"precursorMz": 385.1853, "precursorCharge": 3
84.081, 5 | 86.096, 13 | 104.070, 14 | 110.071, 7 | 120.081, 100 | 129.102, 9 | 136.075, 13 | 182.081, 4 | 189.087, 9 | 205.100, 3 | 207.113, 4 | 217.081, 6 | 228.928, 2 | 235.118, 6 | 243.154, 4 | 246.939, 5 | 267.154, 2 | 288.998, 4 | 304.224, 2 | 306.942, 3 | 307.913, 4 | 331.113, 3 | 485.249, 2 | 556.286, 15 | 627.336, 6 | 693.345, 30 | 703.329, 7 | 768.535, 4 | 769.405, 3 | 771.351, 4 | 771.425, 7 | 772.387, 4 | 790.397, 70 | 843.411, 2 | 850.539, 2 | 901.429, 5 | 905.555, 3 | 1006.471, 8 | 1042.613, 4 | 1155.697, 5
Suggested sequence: FSEPHARFY
Match confidence: very strong, 99%
Close rivals: none in contention
Elemental formula: C55H72N14O14
Theoretical neutral mass: 1152.5352 Da
Bonds covered: 6 of 8
Marked peaks:
immonium H 110.071
immonium F 120.081
immonium Y 136.075
y1+ 182.081
internal SE-CO 189.087
a2+ 207.113
internal SE 217.081
internal PH 235.118
y3+ 485.249
y4+ 556.286
y5+ 693.345
y6+ 790.397
y7-H2O+ 901.429
y8+ 1006.471

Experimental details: The study's record names Homo sapiens and Human immunodeficiency virus 1. Sample details: strain: CD4.221-C*12:02; material: B lymphoblastoid cells; treatment: HIV-1 NL4-3 infection; genotype: virus wild type; time: 3 days post infection; extract: HLA class I peptides (W6/32 immunoprecipitation); fraction: odd fraction pool. The workflow contained no protease digestion step. The peptides were measured on Q Exactive HF.